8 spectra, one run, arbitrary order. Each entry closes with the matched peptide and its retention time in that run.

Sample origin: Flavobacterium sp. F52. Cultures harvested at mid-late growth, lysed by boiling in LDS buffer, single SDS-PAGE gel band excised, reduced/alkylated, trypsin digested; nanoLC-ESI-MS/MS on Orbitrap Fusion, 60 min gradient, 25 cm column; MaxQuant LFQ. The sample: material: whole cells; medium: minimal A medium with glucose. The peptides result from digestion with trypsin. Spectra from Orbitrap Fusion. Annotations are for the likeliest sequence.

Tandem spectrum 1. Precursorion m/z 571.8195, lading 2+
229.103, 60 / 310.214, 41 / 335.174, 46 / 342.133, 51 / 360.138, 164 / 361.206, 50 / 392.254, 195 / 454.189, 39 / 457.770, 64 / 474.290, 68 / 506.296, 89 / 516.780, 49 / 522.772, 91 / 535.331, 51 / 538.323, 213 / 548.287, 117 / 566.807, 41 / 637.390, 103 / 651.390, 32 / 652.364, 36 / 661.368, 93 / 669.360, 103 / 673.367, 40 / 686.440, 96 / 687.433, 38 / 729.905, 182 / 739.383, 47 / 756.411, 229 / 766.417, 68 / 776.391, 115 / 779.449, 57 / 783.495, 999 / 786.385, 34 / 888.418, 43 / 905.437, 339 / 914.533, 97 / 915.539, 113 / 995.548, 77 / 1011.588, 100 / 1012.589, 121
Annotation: y3 = 361.206, y4 = 474.290, y6 = 686.440, y7 = 783.495, y7++ = 392.254, y8 = 914.533, y8++ = 457.770, y9 = 1011.588, y9++ = 506.296, b2 = 229.103, b3 = 360.138, b3-H2O = 342.133, internal-PIV = 310.214, internal-PIVLD = 538.323, internal-PIVLDV = 637.390, internal-PMPIVL = 651.390, y9 iso1 = 1012.589
Matches:
1. MPMPIVLDVK: firm, 99%
Recorded at 40.5 min

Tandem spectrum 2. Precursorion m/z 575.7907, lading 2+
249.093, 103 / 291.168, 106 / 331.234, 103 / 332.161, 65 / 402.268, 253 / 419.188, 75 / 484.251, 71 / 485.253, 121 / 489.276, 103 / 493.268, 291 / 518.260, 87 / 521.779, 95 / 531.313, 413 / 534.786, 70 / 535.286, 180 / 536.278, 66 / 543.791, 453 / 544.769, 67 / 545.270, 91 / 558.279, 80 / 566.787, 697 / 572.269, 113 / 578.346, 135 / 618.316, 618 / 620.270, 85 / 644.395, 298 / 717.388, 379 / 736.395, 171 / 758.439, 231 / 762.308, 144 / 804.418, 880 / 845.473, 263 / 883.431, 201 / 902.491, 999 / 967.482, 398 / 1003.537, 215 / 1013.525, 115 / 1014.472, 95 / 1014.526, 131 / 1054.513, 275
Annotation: y3 = 331.234, y4 = 402.268, y5 = 531.313, y6 = 644.395, y10 = 1003.537, b6 = 620.270, y10-H2O++ = 493.268, precursor-CH4SO++ = 543.791, precursor-H2O++ = 566.787
Matches:
1. M[+15.9949]QGSSLEAIAK: firm, 99%
Recorded at 19.5 min

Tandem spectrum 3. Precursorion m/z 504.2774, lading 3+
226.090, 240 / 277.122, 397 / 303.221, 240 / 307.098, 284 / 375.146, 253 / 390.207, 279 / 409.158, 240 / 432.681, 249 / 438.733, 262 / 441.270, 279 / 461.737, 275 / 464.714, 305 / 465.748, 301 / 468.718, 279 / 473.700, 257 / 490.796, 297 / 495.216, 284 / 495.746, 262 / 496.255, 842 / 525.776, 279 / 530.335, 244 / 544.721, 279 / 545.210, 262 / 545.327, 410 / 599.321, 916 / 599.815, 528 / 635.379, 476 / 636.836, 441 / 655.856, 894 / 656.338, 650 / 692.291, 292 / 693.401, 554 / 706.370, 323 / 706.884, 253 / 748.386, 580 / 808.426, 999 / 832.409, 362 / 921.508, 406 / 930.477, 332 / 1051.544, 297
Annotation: y4 = 530.335, y5 = 693.401, y6 = 808.426, y7 = 921.508, y8++ = 525.776, y9++ = 599.321, y10++ = 655.856, y11++ = 706.370
Matches:
1. VTLFELDYLNRK: firm, 99%
Recorded at 39.5 min

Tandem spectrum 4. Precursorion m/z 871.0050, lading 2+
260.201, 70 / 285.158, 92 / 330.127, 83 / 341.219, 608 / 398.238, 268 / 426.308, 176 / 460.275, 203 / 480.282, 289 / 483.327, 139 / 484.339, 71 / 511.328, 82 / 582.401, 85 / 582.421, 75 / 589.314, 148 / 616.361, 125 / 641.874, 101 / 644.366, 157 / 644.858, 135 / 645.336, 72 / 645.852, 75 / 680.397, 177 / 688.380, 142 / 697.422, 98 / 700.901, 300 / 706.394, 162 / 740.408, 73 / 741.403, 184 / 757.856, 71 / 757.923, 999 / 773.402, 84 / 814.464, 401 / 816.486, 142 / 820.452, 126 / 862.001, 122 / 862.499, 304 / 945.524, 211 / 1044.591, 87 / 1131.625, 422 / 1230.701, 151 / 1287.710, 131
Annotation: y2 = 260.201, y4 = 460.275, y5 = 589.314, y6 = 688.380, y7 = 816.486, y8 = 945.524, y9 = 1044.591, y10 = 1131.625, y11 = 1230.701, y12 = 1287.710, y12++ = 644.366, y13++ = 700.901, y14++ = 757.923, y15++ = 814.464, b3 = 341.219, b5 = 511.328, b7 = 697.422, b14++ = 741.403, b7-NH3 = 680.397, a5 = 483.327, precursor-H2O++ = 862.001, precursor-NH3++ = 862.499, internal-EEA = 330.127, internal-LNLG = 398.238
Matches:
1. ILNLGVSVEKVEEALK: firm, 99%
Recorded at 41.8 min

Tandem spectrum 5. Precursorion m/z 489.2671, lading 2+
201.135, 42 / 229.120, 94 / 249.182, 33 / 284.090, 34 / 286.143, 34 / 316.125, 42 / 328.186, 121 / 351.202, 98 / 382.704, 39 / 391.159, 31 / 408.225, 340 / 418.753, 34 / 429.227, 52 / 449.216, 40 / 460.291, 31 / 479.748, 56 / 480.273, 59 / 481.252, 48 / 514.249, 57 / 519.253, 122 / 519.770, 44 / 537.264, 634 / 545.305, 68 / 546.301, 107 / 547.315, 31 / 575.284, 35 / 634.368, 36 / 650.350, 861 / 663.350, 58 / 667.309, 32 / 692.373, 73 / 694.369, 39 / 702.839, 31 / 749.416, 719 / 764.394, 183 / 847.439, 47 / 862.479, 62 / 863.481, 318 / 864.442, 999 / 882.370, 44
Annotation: y3 = 351.202, y4 = 408.225, y5 = 537.264, y6 = 650.350, y7 = 749.416, y8 = 864.442, b2 = 229.120, b3 = 328.186, y5-H2O = 519.253, internal-EGFG = 391.159
Matches:
1. IDVIEGFGK: firm, 99%
Recorded at 31.8 min

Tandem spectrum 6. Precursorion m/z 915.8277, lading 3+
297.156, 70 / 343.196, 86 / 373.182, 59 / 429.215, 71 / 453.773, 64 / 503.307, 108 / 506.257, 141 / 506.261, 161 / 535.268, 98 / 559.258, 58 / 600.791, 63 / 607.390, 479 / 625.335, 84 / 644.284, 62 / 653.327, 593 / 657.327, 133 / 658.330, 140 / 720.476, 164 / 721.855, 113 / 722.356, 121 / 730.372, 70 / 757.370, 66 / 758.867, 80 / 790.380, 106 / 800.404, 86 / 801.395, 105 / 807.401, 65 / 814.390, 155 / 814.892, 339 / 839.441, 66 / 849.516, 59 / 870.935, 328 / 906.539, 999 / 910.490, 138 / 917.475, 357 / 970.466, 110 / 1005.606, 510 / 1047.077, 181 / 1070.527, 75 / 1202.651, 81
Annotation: y5 = 607.390, y6 = 720.476, y7 = 849.516, y8 = 906.539, y8++ = 453.773, y9 = 1005.606, y9++ = 503.307, y19++ = 1047.077, b3 = 343.196, b4 = 506.261, b5 = 653.327, b7 = 807.401, b8 = 970.466, b9++ = 535.268, b10++ = 600.791, b11++ = 657.327, b12++ = 721.855, b13++ = 757.370, b14++ = 814.390, b15++ = 870.935, b7-NH3 = 790.380, a5 = 625.335, b12++ iso1 = 722.356
Matches:
1. DKVYFPGYVMIEANLVGEIPHIIK: firm, 99%
Recorded at 45.0 min

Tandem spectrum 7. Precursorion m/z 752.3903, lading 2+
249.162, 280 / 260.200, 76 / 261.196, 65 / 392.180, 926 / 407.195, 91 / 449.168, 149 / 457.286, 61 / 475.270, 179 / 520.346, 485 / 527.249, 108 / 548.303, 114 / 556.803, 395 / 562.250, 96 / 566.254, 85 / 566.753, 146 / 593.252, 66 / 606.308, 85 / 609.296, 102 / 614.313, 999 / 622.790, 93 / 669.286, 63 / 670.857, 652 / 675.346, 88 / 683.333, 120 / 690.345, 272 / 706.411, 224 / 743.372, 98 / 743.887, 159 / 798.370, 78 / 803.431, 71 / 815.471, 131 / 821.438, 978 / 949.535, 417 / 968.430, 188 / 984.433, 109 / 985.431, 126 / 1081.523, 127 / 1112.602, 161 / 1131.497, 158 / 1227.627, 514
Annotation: y2 = 260.200, y4 = 520.346, y6 = 706.411, y7 = 821.438, y8 = 949.535, y8++ = 475.270, y9 = 1112.602, y9++ = 556.803, y10 = 1227.627, y10++ = 614.313, y11++ = 670.857, b3 = 392.180, b5 = 683.333, b6 = 798.370, b8 = 984.433, b9 = 1131.497, b9++ = 566.254, b10++ = 622.790, y7-H2O = 803.431, a2 = 249.162, precursor-H2O++ = 743.372, precursor-NH3++ = 743.887, internal-DYK = 407.195, internal-DADF = 449.168, b8 iso1 = 985.431
Matches:
1. YIDYKDADFLLK: firm, 99%
Recorded at 37.7 min

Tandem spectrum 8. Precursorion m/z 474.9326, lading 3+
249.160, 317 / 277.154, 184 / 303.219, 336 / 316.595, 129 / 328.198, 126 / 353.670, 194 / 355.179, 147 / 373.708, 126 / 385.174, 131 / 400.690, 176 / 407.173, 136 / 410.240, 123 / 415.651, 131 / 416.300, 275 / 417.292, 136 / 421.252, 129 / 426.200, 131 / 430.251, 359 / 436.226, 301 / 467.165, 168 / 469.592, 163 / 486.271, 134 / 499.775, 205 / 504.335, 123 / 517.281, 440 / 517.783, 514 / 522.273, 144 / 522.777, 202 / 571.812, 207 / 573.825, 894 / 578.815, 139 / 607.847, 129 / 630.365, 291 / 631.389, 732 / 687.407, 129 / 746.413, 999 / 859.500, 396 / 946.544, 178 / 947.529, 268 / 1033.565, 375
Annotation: y2 = 303.219, y3 = 416.300, y5 = 631.389, y6 = 746.413, y6++ = 373.708, y7 = 859.500, y7++ = 430.251, y8 = 946.544, y9 = 1033.565, y9++ = 517.281, y10++ = 573.825, y11++ = 630.365, b2 = 277.154, y7-H2O++ = 421.252, a2 = 249.160, y9++ iso1 = 517.783
Matches:
1. YLLSSLDQSLKR: good, 90%
Recorded at 32.5 min